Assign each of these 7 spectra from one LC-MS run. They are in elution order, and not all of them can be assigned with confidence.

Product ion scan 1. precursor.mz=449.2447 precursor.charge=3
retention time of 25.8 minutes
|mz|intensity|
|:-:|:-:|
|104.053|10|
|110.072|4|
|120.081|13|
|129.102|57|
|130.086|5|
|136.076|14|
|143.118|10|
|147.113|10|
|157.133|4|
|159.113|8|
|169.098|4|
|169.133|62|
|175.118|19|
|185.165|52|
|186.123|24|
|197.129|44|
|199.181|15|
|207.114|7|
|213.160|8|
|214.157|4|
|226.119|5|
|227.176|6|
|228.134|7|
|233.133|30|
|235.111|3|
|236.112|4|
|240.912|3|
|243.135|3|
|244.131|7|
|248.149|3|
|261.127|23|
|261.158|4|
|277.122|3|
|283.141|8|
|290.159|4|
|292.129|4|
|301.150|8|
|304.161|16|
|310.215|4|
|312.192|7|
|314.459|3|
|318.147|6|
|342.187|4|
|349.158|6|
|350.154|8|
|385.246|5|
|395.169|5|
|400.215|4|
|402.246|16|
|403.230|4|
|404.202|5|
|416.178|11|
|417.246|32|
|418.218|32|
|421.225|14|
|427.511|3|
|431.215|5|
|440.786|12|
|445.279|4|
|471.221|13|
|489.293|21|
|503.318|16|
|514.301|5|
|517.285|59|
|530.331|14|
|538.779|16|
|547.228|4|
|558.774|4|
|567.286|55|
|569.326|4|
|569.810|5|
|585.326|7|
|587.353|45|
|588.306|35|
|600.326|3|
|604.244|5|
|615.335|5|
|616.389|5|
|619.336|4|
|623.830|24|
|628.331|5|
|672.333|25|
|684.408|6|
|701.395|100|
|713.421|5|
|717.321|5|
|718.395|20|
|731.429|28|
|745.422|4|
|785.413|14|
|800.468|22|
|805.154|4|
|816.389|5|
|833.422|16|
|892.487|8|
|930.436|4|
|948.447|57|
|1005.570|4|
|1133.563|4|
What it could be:
  VIGKDDMGLLER [high, 99%]
Modifications: none; Precursor mass error: +3.8 ppm; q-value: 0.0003; Measured neutral mass: 1344.712 Da
Fragment ions:
| m/z | ion |
|---|---|
| 104.053 | Imm-M |
| 175.118 | y1 |
| 185.165 | a2 |
| 213.160 | b2 |
| 248.149 | b5-H2O^2 |
| 301.150 | internal-GKD |
| 304.161 | y2 |
| 416.178 | internal-GKDD |
| 417.246 | y3 |
| 530.331 | y4 |
| 538.779 | y9^2 |
| 558.774 | y10-NH3^2 |
| 567.286 | y10^2 |
| 587.353 | y5 |
| 623.830 | y11^2 |
| 628.331 | b6 |
| 718.395 | y6 |
| 816.389 | b8 |
| 833.422 | y7 |
| 930.436 | y8-H2O |
| 948.447 | y8 |
| 1133.563 | y10 |

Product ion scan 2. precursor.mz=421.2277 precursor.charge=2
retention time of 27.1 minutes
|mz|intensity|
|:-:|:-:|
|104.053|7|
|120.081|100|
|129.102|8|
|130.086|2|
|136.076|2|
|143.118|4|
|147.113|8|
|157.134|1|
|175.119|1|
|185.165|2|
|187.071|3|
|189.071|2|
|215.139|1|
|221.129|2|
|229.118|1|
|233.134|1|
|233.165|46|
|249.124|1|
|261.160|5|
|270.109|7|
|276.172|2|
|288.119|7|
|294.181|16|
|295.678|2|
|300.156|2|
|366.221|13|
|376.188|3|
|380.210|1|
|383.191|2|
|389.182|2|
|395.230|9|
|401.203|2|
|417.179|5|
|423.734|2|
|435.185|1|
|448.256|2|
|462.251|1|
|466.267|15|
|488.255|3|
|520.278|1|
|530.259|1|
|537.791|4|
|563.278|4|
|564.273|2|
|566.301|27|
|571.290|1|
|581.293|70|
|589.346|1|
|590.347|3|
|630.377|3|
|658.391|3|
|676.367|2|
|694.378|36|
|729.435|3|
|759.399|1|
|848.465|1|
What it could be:
  FLDATFK [high, 99%]
Modifications: none; Precursor mass error: +3.2 ppm; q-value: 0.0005; Measured neutral mass: 840.441 Da
Fragment ions:
| m/z | ion |
|---|---|
| 120.081 | Imm-F |
| 129.102 | y1-H2O |
| 130.086 | y1-NH3 |
| 147.113 | y1 |
| 187.071 | internal-DA |
| 221.129 | internal-TF-CO |
| 229.118 | internal-LD |
| 233.165 | a2 |
| 249.124 | internal-TF |
| 261.160 | b2 |
| 270.109 | internal-DAT-H2O |
| 276.172 | y2-H2O |
| 288.119 | internal-DAT |
| 294.181 | y2 |
| 300.156 | internal-LDA |
| 376.188 | b3 |
| 395.230 | y3 |
| 401.203 | internal-LDAT |
| 435.185 | internal-DATF |
| 448.256 | y4-H2O |
| 466.267 | y4 |
| 530.259 | b5-H2O |
| 563.278 | y5-H2O |
| 581.293 | y5 |
| 676.367 | y6-H2O |
| 694.378 | y6 |

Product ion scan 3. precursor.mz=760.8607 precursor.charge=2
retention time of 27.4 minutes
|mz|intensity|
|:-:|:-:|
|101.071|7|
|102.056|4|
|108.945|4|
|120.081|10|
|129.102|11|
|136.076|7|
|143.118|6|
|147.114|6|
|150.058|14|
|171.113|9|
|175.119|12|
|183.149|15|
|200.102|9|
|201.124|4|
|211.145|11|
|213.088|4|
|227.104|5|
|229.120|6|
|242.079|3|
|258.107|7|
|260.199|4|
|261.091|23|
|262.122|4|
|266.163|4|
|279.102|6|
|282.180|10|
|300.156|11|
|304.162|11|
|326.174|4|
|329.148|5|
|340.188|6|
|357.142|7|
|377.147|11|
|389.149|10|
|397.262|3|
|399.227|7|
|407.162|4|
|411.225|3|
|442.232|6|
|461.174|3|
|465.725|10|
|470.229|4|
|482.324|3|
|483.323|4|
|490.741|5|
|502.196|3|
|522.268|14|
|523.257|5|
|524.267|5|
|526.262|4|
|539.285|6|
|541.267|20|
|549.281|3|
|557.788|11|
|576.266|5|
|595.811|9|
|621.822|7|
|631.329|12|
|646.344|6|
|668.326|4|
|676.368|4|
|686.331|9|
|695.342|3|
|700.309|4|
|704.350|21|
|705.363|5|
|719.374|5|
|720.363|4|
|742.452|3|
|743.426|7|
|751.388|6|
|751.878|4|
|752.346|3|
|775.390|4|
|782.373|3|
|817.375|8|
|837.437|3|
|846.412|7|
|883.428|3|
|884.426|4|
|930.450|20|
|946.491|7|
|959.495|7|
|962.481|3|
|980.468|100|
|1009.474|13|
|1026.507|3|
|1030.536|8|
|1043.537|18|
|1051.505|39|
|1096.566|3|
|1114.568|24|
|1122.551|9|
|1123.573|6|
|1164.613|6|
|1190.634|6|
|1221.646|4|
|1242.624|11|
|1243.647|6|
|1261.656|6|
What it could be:
  GSDPIAPTSYIDER [fairly high, 90%]
Modifications: none; Precursor mass error: -5.7 ppm; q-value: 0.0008; Measured neutral mass: 1519.707 Da
Fragment ions:
| m/z | ion |
|---|---|
| 102.056 | Imm-E |
| 136.076 | Imm-Y |
| 175.119 | y1 |
| 242.079 | b3-H2O |
| 304.162 | y2 |
| 326.174 | internal-DPI |
| 329.148 | a4 |
| 357.142 | b4 |
| 442.232 | a5 |
| 470.229 | b5 |
| 490.741 | y8^2 |
| 523.257 | b6-H2O |
| 526.262 | y9^2 |
| 541.267 | b6 |
| 631.329 | y11^2 |
| 695.342 | y5 |
| 751.878 | parent-H2O^2 |
| 752.346 | parent-NH3^2 |
| 782.373 | y6 |
| 883.428 | y7 |
| 884.426 | y7 iso1 |
| 962.481 | y8-H2O |
| 980.468 | y8 |
| 1051.505 | y9 |
| 1164.613 | y10 |
| 1243.647 | y11-H2O |
| 1261.656 | y11 |

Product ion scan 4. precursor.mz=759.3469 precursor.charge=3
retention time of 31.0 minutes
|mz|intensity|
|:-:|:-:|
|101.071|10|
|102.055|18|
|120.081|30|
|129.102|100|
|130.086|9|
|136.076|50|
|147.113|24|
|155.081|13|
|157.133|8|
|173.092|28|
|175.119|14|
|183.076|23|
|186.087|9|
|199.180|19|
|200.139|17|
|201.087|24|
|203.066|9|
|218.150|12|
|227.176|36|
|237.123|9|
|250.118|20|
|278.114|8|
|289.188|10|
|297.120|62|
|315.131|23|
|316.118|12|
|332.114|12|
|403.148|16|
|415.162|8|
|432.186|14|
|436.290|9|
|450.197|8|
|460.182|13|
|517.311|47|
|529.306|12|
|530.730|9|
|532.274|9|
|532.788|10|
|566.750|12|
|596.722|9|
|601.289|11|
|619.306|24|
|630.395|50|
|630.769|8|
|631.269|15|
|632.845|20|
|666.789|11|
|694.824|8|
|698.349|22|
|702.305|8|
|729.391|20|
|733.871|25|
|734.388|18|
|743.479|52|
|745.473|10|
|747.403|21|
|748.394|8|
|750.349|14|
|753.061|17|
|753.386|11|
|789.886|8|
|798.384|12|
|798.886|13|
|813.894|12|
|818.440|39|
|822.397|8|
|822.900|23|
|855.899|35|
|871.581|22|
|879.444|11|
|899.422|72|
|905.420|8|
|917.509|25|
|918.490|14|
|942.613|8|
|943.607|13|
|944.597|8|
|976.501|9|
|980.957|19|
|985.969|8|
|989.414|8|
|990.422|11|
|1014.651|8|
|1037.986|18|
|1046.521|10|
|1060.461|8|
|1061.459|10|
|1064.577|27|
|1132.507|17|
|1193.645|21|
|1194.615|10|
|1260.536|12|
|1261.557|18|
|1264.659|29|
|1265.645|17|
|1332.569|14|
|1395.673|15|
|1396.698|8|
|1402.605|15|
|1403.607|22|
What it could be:
  EANYSDEAMAEFVAKSNEAAK as its M+1 isotope [high, 99%]
Modifications: none; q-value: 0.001; Measured neutral mass: 2275.019 Da (M+1 peak)
Fragment ions:
| m/z | ion |
|---|---|
| 102.055 | a1 |
| 120.081 | Imm-F |
| 129.102 | y1-H2O |
| 130.086 | y1-NH3 |
| 136.076 | Imm-Y |
| 147.113 | y1 |
| 173.092 | a2 |
| 183.076 | b2-H2O |
| 186.087 | internal-AN |
| 200.139 | y2-H2O |
| 201.087 | b2 |
| 203.066 | internal-SD |
| 218.150 | y2 |
| 250.118 | internal-NY-CO |
| 278.114 | internal-NY |
| 289.188 | y3 |
| 297.120 | b3-H2O |
| 315.131 | b3 |
| 403.148 | internal-SDEA |
| 460.182 | b4-H2O |
| 532.274 | y5 |
| 532.788 | y10^2 |
| 601.289 | y6-H2O |
| 619.306 | y6 |
| 698.349 | y13^2 |
| 729.391 | y7-H2O |
| 733.871 | y14^2 |
| 747.403 | y7 |
| 789.886 | y15-NH3^2 |
| 798.384 | y15^2 |
| 798.886 | y15^2 iso1 |
| 818.440 | y8 |
| 855.899 | y16^2 |
| 899.422 | y17^2 |
| 917.509 | y9 |
| 980.957 | y18^2 |
| 1037.986 | y19^2 |
| 1064.577 | y10 |
| 1264.659 | y12 |

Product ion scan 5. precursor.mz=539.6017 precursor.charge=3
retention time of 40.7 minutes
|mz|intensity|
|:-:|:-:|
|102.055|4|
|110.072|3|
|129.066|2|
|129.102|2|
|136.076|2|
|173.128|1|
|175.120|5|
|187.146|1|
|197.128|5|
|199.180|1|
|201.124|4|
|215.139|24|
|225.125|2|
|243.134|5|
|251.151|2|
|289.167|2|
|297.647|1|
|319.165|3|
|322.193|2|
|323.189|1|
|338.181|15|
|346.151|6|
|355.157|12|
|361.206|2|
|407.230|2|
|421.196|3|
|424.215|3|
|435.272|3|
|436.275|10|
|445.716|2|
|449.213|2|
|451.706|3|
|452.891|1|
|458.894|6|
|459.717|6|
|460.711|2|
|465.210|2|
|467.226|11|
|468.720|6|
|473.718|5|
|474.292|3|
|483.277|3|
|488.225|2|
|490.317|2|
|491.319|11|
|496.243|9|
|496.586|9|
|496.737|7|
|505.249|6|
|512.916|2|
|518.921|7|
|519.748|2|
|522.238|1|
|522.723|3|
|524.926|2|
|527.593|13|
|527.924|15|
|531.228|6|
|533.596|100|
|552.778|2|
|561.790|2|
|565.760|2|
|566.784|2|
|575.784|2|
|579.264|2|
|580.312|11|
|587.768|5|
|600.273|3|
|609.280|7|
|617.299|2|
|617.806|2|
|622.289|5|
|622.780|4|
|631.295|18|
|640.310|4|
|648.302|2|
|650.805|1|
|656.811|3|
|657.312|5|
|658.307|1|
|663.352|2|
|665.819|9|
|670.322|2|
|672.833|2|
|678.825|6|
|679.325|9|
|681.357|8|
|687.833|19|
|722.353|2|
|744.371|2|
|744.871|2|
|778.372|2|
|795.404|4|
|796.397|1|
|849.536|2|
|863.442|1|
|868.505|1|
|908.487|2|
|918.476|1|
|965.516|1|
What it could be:
  EILSLDLNTLEYR, carrying a calcium ion in place of two protons (+37.947 Da) at an undetermined site [fairly high, 90%]
Measured neutral mass: 1615.783 Da
Fragment ions:
| m/z | ion |
|---|---|
| 102.055 | a1 |
| 136.076 | Imm-Y |
| 173.128 | internal-LS-CO |
| 175.120 | y1 |
| 201.124 | internal-LS |
| 215.139 | a2 |
| 225.125 | b2-H2O |
| 243.134 | b2 |
| 338.181 | y2 |
| 421.196 | y10^3 |
| 449.213 | y3-H2O |
| 458.894 | y11^3 |
| 467.226 | y3 |
| 496.586 | y12^3 |
| 522.723 | y8-NH3^2 |
| 531.228 | y8^2 |
| 533.596 | parent-H2O^3 |
| 579.264 | y9-NH3^2 |
| 580.312 | y4 |
| 587.768 | y9^2 |
| 622.289 | y10-H2O^2 |
| 622.780 | y10-NH3^2 |
| 631.295 | y10^2 |
| 663.352 | y5-H2O |
| 678.825 | y11-H2O^2 |
| 679.325 | y11-NH3^2 |
| 681.357 | y5 |
| 687.833 | y11^2 |
| 744.371 | y12^2 |
| 744.871 | y12^2 iso1 |
| 778.372 | y6-NH3 |
| 795.404 | y6 |
| 908.487 | y7 |

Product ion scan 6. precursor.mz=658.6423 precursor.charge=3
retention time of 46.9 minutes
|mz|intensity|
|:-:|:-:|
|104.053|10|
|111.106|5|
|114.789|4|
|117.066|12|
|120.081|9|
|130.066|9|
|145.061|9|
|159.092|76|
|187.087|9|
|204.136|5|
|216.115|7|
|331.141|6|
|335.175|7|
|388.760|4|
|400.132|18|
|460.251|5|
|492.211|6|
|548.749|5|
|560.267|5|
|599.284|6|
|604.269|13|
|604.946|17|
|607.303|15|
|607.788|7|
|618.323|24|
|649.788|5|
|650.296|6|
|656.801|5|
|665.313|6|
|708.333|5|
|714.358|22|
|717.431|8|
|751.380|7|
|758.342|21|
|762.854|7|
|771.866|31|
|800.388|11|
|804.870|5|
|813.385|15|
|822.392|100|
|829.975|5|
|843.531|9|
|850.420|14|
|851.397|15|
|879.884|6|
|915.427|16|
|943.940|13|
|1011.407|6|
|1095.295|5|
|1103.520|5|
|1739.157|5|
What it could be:
  SGWTDVDVIITMPSVMGK with a calcium ion in place of two protons (+37.947 Da); the site is not settled [fairly high, 90%]
Measured neutral mass: 1972.905 Da
Fragment ions:
| m/z | ion |
|---|---|
| 104.053 | Imm-M |
| 117.066 | a2 |
| 145.061 | b2 |
| 159.092 | Imm-W |
| 204.136 | y2 |
| 331.141 | b3 |
| 335.175 | y3 |
| 618.323 | y6 |
| 714.358 | y13^2 |
| 762.854 | y14-H2O^2 |
| 771.866 | y14^2 |
| 813.385 | y15-H2O^2 |
| 822.392 | y15^2 |
| 850.420 | y8 |
| 915.427 | y16^2 |
| 943.940 | y17^2 |
| 1011.407 | b9 |

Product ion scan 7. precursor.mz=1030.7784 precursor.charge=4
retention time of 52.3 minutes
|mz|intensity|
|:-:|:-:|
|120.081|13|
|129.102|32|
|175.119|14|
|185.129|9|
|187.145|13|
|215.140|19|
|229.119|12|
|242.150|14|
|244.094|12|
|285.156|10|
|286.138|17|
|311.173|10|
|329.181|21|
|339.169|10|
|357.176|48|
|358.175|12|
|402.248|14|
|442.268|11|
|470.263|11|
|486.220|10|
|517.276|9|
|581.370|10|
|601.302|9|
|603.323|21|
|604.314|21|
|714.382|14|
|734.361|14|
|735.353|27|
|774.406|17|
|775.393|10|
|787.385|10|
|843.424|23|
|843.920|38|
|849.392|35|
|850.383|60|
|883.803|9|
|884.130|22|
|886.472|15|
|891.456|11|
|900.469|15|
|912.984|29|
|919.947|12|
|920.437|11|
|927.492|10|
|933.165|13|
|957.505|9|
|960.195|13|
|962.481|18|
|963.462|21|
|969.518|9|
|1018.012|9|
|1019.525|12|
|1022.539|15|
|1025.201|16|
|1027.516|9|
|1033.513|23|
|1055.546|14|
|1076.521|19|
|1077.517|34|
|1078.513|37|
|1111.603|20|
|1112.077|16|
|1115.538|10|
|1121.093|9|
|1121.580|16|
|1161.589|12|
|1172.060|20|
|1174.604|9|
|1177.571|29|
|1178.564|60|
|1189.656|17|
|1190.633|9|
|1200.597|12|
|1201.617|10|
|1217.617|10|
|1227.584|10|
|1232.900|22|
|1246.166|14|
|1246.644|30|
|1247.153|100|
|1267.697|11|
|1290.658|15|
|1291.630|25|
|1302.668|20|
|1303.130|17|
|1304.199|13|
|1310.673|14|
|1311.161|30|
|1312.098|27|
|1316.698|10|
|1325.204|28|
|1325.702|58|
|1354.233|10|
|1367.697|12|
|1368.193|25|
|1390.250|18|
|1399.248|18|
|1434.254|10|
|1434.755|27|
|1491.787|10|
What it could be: no reliable match
Measured neutral mass: 4119.084 Da

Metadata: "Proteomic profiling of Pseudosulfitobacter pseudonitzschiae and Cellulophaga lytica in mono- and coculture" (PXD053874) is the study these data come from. The study's record names Cellulophaga lytica and Pseudosulfitobacter pseudonitzschiae. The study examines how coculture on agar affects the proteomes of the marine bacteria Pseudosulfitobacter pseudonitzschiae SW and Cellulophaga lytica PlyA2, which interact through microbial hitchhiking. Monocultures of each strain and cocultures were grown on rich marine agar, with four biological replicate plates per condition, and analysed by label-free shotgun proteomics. The proteins had been digested by trypsin. Instrument: Orbitrap Exploris 480; fragmentation: HCD.